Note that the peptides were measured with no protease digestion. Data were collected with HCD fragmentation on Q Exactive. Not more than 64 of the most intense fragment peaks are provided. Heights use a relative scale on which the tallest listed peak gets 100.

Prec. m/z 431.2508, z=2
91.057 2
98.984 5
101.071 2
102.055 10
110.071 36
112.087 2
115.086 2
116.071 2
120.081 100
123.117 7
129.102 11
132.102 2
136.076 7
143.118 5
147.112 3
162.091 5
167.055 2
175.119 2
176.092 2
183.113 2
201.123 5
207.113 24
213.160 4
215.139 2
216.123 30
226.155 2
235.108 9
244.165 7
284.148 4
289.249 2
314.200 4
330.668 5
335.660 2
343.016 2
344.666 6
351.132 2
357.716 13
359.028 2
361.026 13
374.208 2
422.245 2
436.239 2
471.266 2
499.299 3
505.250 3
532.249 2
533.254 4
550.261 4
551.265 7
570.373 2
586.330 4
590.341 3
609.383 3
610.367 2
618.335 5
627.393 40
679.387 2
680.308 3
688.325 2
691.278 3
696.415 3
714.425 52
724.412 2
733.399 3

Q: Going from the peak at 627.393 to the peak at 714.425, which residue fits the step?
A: The peaks are 87.032 apart, matching serine (S) with residue mass 87.032.

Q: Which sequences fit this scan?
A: FSGGRIPK
Chance of being right: 99%

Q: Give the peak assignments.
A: 112.087 (Imm-R-NH3), 120.081 (Imm-F), 129.102 (y1-H2O+), 147.112 (y1+), 207.113 (a2+), 226.155 (y2-H2O+), 235.108 (b2+), 244.165 (y2+), 314.200 (y6++), 357.716 (y7++), 422.245 (p-H2O++), 505.250 (b5+), 570.373 (y5+), 590.341 (a6+), 610.367 (y6-NH3+), 618.335 (b6+), 627.393 (y6+), 696.415 (y7-H2O+), 714.425 (y7+)